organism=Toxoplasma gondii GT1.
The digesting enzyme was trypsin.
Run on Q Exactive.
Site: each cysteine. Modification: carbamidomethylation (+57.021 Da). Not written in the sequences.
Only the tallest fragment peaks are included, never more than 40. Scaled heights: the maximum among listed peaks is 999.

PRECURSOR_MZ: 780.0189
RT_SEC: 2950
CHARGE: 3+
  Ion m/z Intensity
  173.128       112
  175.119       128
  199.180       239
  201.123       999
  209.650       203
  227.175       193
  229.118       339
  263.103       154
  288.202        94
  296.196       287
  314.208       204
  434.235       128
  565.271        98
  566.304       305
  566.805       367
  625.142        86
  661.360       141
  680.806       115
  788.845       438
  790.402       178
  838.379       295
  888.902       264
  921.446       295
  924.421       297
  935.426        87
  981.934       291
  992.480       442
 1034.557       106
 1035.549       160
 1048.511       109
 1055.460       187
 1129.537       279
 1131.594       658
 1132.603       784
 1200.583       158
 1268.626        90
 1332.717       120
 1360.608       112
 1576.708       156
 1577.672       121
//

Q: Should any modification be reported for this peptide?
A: No reportable modification.

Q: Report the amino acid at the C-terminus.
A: R = arginine.

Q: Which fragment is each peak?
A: [(175.12, "y1"), (434.24, "y4"), (661.36, "y6"), (790.40, "y7"), (921.45, "y8"), (992.48, "y9"), (1129.54, "y10"), (565.27, "y10^2"), (1200.58, "y11"), (1360.61, "y12"), (680.81, "y12^2"), (788.85, "y14^2"), (838.38, "y15^2"), (888.90, "y16^2"), (924.42, "y17^2"), (981.93, "y18^2"), (1055.46, "y19^2"), (229.12, "b2"), (201.12, "a2"), (263.10, "internal FD")]

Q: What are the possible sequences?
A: DLFDATVSECAHAMEQVASTR
Confidence in the match: high, 99%